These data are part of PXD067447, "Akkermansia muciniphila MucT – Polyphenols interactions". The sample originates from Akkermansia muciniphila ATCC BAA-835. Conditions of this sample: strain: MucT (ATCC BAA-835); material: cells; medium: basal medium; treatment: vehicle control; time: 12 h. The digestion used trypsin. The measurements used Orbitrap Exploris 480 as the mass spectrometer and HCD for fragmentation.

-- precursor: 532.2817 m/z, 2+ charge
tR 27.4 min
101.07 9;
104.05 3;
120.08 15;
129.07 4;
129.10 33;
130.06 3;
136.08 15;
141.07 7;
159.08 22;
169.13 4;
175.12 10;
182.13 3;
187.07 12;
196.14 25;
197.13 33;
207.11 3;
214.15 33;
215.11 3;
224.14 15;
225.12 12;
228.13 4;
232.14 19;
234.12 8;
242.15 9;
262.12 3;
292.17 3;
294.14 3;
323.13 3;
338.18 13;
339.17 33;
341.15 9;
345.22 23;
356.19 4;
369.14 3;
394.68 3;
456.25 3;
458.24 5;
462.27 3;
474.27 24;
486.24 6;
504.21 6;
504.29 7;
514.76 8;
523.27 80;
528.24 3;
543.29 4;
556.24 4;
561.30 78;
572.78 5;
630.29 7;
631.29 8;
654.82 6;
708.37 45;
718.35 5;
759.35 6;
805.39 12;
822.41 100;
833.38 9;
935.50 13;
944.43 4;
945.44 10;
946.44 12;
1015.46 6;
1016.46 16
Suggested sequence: QLNFSEIGR
Match probability: 99%
Next best: none found
Mods: none
Mass error: +2.9 ppm
Cleavages seen: 8 of 8
Protein match: 1-deoxy-D-xylulose 5-phosphate reductoisomerase (dxr, B2UMJ9)
Position in protein: 286-294
Protein's organism: Akkermansia muciniphila
Observed mass: 1062.549 Da
Residues whose order the peaks leave open: none
Assignments:
  101.07 a1
  120.08 F immonium
  175.12 y1
  214.15 a2
  215.11 y2-NH3
  224.14 b2-H2O
  225.12 b2-NH3
  228.13 LN internal
  232.14 y2
  234.12 NF-CO internal
  242.15 b2
  262.12 NF internal
  338.18 b3-H2O
  339.17 b3-NH3
  345.22 y3
  356.19 b3
  456.25 y4-H2O
  474.27 y4
  486.24 b4-NH3
  523.27 prec-H2O^2
  543.29 y5-H2O
  561.30 y5
  708.37 y6
  805.39 y7-NH3
  822.41 y7
  935.50 y8